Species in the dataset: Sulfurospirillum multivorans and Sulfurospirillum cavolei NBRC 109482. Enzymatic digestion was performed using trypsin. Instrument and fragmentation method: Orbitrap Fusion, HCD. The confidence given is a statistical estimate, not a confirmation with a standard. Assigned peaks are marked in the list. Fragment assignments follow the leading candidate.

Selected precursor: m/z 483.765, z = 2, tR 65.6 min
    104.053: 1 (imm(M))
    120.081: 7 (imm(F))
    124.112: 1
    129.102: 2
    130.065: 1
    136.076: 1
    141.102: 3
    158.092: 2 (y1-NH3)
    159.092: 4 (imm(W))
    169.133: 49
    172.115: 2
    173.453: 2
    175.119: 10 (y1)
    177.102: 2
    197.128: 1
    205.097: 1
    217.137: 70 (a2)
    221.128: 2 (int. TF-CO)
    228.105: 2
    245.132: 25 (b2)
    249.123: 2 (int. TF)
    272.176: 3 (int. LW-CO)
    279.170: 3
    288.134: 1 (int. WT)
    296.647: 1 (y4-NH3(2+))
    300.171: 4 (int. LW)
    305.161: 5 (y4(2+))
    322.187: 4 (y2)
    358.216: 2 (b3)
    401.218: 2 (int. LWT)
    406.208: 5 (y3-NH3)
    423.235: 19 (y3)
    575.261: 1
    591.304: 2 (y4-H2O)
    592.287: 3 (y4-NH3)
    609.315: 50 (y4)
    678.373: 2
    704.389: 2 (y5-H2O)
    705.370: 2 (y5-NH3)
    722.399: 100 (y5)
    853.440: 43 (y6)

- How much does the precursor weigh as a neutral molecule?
  The expression (m/z − 1.00728) × 2 evaluates to 965.515 Da.

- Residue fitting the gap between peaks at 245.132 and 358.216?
  For a gap of 113.084, the match is leucine or isoleucine (L/I), with residue mass 113.084.

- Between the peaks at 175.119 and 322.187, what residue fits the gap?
  The match is phenylalanine (F): gap 147.068, residue mass 147.068.

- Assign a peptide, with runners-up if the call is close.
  {"IMLWTFR": "very strong"}

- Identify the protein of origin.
  Thoeris protein ThsA Macro domain-containing protein (SMUL_2550, A0AA86AQ87, Sulfurospirillum multivorans), residues 243 to 249 (not unique: other genes encoding it, 1).

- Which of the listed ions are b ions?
  b2 and b3.